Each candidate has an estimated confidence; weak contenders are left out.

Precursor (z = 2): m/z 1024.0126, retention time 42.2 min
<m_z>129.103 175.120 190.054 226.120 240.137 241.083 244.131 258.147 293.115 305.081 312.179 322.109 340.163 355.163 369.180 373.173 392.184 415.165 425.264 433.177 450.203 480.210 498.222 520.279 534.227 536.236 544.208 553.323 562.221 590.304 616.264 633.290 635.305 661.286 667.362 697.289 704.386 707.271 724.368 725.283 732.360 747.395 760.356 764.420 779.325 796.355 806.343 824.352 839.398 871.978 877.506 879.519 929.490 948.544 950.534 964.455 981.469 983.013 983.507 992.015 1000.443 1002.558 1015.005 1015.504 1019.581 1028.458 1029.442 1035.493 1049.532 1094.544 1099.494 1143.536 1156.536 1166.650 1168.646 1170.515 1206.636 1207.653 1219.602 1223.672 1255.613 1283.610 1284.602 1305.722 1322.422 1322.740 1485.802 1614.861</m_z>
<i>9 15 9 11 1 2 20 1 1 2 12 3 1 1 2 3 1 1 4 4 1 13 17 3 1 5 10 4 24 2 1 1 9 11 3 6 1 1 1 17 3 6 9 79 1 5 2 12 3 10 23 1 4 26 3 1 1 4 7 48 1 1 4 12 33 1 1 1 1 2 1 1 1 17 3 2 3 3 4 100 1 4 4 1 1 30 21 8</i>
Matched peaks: 1223.672: y11, 764.420: y6, 992.015: precursor-64^2+, 1019.581: y9, 1322.740: y12, 948.544: y8, 562.221: b4, 877.506: y7, 1485.802: y13, 244.131: internal DK, 1166.650: y10, 725.283: b5, 498.222: b4-64, 175.120: y1, 1015.504: precursor-17^2+, 824.352: b6, 312.179: y2, 661.286: b5-64, 871.978: y15^2+, 544.208: b4-18, 190.054: b1, 760.356: b6-64, 1614.861: y14, 747.395: y6-17, 697.289: a5, 796.355: a6, 536.236: internal DKEY, 425.264: y3, 1284.602: b11 M+1, 1283.610: b11, 433.177: b3, 1015.005: precursor-18^2+, 553.323: y4, 929.490: y16^2+, 1219.602: b11-64, 667.362: y5, 1206.636: y11-17, 373.173: internal DKE, 520.279: internal KEYV, 806.343: b6-18, 369.180: b3-64, 305.081: b2, 241.083: b2-64, 1170.515: b10, 590.304: internal PNQLH, 534.227: a4, 1255.613: a11, 355.163: internal DKE-18, 258.147: internal KE, 1002.558: y9-17, 293.115: internal EY, 1305.722: y12-17, 340.163: internal PNQ, 240.137: internal KE-18, 415.165: b3-18, 392.184: internal EYV, 707.271: b5-18
First choice: (ac)-M(ox)DKEYVGFAALPNQLHR (near certain, 99%)
Modified residues: acetylation on the N-terminus and oxidation on M1 | Molecular formula: C91H139N25O27S | Theoretical neutral mass: 2045.9993 Da | Precursor mass error: +5.5 ppm | Intensity explained: 88% | Backbone bonds with an ion: 16 of 16 | Protein match: Septin-1 (SEPTIN1, Q8WYJ6) | Protein positions: 6-22 | Species: Homo sapiens | Observed mass: 2046.011 Da | Residues whose order the peaks leave open: none

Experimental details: The sample originates from Homo sapiens. Spectra were acquired by HCD fragmentation.